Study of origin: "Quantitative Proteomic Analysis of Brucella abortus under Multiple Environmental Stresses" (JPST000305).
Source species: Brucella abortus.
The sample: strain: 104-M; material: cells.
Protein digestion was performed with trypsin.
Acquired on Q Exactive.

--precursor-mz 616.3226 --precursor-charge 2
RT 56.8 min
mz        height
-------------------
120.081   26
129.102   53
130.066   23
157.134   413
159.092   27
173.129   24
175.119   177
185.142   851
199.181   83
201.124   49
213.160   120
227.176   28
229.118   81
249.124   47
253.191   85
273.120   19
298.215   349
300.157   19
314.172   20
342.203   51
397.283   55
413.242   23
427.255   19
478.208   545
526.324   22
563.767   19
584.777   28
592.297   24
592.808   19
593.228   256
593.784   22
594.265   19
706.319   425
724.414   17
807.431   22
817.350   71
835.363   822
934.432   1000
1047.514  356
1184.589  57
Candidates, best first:
* ALIVELDGMDR [99%]
Modified residues: none | Formula: C52H90N14O18S | Bond coverage: 6 of 10
Peak identities:
mz,ion
175.12,y1 +R
478.21,y4 +GMD
706.32,y6 +LD
835.36,y7 +E
934.43,y8 +V
1047.51,y9 +I
298.22,b3 +ALI
397.28,b4 +V
526.32,b5 +E
273.12,y2-NH3
817.35,y7-H2O
157.13,a2
199.18,int. LI-CO
201.12,int. VE-CO
213.16,int. IV
227.18,int. LI
229.12,int. VE
342.20,int. IVE